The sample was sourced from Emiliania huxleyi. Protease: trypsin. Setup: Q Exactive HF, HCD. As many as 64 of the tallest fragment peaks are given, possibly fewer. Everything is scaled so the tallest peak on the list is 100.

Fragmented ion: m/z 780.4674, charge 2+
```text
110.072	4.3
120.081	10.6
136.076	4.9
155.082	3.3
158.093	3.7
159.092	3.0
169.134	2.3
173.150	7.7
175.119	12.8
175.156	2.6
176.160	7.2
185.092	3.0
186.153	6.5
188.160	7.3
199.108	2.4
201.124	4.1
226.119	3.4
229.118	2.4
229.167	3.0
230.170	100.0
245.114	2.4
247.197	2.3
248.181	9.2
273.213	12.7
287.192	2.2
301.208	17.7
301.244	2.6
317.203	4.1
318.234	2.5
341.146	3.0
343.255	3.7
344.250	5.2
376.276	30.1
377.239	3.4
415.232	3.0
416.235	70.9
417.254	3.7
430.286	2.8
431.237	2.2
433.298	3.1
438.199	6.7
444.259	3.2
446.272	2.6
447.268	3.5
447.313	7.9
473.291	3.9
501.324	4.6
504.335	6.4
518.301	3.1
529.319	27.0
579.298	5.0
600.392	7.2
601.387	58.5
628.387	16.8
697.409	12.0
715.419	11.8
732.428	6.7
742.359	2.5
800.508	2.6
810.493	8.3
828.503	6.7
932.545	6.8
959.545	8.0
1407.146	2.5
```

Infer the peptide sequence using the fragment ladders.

Precursor at m/z 780.4674 and 2+, hence neutral mass 1558.920 Da.

Reading the y ions from the C-terminus, with water plus a proton (19.018) as the start:
y1 376.276: +357.258 = K(+229.16)
y2 447.313: +71.037 = A
y3 504.335: +57.022 = G
y4 601.387: +97.052 = P
y5 732.428: +131.041 = M
y7 932.545: +200.117 = a gap that could be L/I + S, or T + V
Last y ion to MH+: 627.38 = an unassigned stretch

Starting from a proton (1.007), the b series reads from the N-terminus:
b1 301.208: +300.201 = A with the terminal +229.16
b2 416.235: +115.027 = D
b3 529.319: +113.084 = L/I
b4 628.387: +99.068 = V
b5 715.419: +87.032 = S
b6 828.503: +113.084 = L/I
b7 959.545: +131.042 = M

The peptide in the match is [TMT6plex]-ADLVSLMPGAK[TMT6plex], at 1558.916 Da by calculation. The masses do not tell L from I, so that choice is not read from the ladders.

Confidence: secure
Fragment matches:
155.082  int. PG
201.124  int. SL
226.119  int. PGA
229.118  int. DL
230.170  whole tag
273.213  a1
301.208  b1
376.276  y1
416.235  b2
430.286  y2-NH3
447.313  y2
501.324  a3
504.335  y3
529.319  b3
600.392  a4
601.387  y4
628.387  b4
697.409  b5-H2O
715.419  b5
732.428  y5
800.508  a6
810.493  b6-H2O
828.503  b6
932.545  y7
959.545  b7